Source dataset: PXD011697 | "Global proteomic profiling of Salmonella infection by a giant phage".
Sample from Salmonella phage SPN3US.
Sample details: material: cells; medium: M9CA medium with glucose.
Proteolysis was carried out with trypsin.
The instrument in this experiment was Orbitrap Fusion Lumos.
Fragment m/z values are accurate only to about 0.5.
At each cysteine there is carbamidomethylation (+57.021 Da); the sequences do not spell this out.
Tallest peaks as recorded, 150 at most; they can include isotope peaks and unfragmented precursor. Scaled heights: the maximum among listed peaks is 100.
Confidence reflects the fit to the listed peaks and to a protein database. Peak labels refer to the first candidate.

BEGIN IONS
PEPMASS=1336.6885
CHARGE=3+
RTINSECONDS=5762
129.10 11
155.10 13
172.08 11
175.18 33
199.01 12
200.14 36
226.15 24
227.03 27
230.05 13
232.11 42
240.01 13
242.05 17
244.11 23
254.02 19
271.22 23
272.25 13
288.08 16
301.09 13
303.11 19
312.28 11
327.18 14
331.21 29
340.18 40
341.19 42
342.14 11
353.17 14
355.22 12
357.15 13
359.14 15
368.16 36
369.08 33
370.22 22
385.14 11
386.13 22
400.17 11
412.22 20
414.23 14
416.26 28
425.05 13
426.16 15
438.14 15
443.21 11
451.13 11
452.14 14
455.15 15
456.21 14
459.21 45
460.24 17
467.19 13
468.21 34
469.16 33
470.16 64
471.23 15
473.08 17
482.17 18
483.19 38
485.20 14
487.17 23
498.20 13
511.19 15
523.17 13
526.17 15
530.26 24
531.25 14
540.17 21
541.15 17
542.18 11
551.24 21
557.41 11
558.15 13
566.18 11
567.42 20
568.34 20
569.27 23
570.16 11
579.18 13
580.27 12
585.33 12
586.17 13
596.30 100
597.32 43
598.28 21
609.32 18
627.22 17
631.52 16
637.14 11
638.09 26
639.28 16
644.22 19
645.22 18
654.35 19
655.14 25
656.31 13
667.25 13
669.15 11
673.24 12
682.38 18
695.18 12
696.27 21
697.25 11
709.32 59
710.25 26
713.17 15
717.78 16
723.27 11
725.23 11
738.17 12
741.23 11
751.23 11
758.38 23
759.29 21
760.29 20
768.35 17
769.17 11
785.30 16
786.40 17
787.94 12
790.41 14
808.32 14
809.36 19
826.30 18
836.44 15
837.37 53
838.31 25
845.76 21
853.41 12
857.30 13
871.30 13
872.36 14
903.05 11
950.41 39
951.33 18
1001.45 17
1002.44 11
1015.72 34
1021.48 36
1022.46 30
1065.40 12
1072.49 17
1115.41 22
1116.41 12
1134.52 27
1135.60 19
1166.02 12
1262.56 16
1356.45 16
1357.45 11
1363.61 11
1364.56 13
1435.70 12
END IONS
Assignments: a2 (172.08), y1 (175.18), b2 (200.14), y2 (232.11), b3 (271.22), y3 (331.21), b4-H2O (368.16), b4 (386.13), y4 (459.21), y4 13C (460.24), b5-NH3 (470.16), b5-NH3 13C (471.23), b5 (487.17), b6-H2O (566.18), y5 (596.30), y5 13C (597.32), y6 (709.32), y6 13C (710.25), b7 (713.17), b8-H2O (808.32), b8 (826.30), y7 (837.37), y7 13C (838.31), y8 (950.41), y8 13C (951.33), y19^2 (1015.72), y9 (1021.48), y20^2 (1072.49), y10 (1134.52), y10 13C (1135.60), y11 (1262.56), y12 (1363.61)
Peptide: QAADTPEIQQLQQQVADNPQDAALATQLALQLHQVGR
Assignment confidence: very high, 99%
PTMs: none
Precursor error: -0.6 ppm
Bonds covered: 20 of 36
Neutral mass: 4007.044 Da
Residues the ladder does not order: Q1-A2, P6-E7, Q9-D17, P19-A25